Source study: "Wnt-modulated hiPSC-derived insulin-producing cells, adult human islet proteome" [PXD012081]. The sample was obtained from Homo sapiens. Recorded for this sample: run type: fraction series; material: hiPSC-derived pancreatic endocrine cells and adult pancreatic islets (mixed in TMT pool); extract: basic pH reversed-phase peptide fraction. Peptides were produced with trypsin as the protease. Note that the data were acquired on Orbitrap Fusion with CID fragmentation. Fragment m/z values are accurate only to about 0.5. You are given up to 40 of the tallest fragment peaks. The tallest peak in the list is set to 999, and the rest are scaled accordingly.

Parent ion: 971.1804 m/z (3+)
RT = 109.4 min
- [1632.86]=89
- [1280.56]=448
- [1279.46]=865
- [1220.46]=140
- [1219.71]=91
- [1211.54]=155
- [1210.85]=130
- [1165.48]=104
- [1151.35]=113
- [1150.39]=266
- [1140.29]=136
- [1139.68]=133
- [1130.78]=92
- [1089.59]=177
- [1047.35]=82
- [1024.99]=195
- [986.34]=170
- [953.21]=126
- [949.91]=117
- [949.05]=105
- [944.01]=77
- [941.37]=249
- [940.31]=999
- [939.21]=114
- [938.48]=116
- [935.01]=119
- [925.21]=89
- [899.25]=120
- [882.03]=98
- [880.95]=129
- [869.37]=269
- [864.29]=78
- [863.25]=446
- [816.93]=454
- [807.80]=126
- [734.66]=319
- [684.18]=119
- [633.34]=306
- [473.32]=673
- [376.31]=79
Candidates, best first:
#1 (+229.16)-LAAAQGQAPLEPTQDGSAIETC(+57.02)PK(+229.16)	90%
Molecular formula: C119[13C]8H209N31[15N]2O42S | Theoretical neutral mass: 2910.5163 Da | Source protein: Elongation factor-like GTPase 1 (EFL1, Q7Z2Z2) | Species: Homo sapiens | Measured neutral mass: 2910.519 Da
Annotation:
- [1632.86]=89 "y13"
- [1280.56]=448 "b11 iso1"
- [1279.46]=865 "b11"
- [1220.46]=140 "b22(2+)"
- [1219.71]=91 "unknown"
- [1211.54]=155 "unknown"
- [1210.85]=130 "b22-H2O(2+)"
- [1165.48]=104 "unknown"
- [1151.35]=113 "b10 iso1"
- [1150.39]=266 "b10"
- [1140.29]=136 "b21(2+)"
- [1139.68]=133 "unknown"
- [1130.78]=92 "unknown"
- [1089.59]=177 "b20(2+)"
- [1047.35]=82 "y7"
- [1024.99]=195 "b19(2+)"
- [986.34]=170 "y16(2+)"
- [953.21]=126 "unknown"
- [949.91]=117 "unknown"
- [949.05]=105 "unknown"
- [944.01]=77 "unknown"
- [941.37]=249 "b8 iso1"
- [940.31]=999 "b8"
- [939.21]=114 "unknown"
- [938.48]=116 "unknown"
- [935.01]=119 "unknown"
- [925.21]=89 "unknown"
- [899.25]=120 "unknown"
- [882.03]=98 "unknown"
- [880.95]=129 "unknown"
- [869.37]=269 "b7"
- [864.29]=78 "y5 iso1"
- [863.25]=446 "y5"
- [816.93]=454 "y13(2+)"
- [807.80]=126 "y13-H2O(2+)"
- [734.66]=319 "unknown"
- [684.18]=119 "b5"
- [633.34]=306 "y3"
- [473.32]=673 "y2"
- [376.31]=79 "y1"